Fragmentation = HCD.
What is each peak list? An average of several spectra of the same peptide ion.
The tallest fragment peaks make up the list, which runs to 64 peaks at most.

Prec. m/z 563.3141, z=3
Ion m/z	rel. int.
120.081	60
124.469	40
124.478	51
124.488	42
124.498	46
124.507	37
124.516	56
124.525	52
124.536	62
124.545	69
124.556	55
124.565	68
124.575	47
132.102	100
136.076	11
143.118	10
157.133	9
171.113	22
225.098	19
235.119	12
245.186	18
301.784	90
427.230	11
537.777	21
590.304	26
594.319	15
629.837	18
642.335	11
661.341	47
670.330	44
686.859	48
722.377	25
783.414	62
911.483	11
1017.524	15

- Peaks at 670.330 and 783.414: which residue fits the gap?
  The separation is 113.084, consistent with leucine or isoleucine (L/I) at residue mass 113.084.

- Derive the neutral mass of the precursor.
  From (m/z − 1.00728) × 3 we get 1686.920 Da.

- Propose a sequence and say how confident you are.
  LGSQFHIPHGLANALL
Match probability: 0.99

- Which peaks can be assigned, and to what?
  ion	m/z
imm. F	120.081
y1	132.102
a2	143.118
b2	171.113
y2	245.186
b10++	537.777
internal PHGLAN	590.304
b11++	594.319
b12++	629.837
a6	642.335
b6	670.330
b13++	686.859
b14++	722.377
b7	783.414
b9	1017.524

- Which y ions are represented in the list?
  y1 and y2.

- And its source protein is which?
  Bifunctional aldehyde-alcohol dehydrogenase AdhE (adhE, P0A9Q7), residues 729 to 744.

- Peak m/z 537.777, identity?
  The signal at m/z 537.777 is annotated b10++: the first 10 residues (LGSQFHIPHG), charge 2+.